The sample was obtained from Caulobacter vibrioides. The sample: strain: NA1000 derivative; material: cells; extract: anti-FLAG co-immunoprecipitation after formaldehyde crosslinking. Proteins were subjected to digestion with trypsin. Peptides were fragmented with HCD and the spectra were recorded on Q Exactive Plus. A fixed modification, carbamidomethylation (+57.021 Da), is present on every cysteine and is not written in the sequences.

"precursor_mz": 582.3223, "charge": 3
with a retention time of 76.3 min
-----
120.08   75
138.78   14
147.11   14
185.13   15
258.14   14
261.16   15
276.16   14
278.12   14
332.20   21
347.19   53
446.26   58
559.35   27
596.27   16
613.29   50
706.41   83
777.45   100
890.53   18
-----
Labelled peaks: {"147.11": "y1", "276.16": "y2", "347.19": "y3", "446.26": "y4", "559.35": "y5", "706.41": "y6", "777.45": "y7", "890.53": "y8", "613.29": "b6", "258.14": "y2-H2O", "596.27": "b6-NH3", "185.13": "int. AL", "261.16": "int. FL", "332.20": "int. LAF", "120.08": "immonium F"}
Call: LNGEQALELAFLVAEK, 99%
Modified residues: none
Bond coverage: 9 of 15
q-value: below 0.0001
From protein: Phospho-2-dehydro-3-deoxyheptonate aldolase (CCNA_02385, A0A0H3CBY3)
Residues: 430-445
Organism: Caulobacter vibrioides
Residues the ladder does not order: L1-A6, L7-E8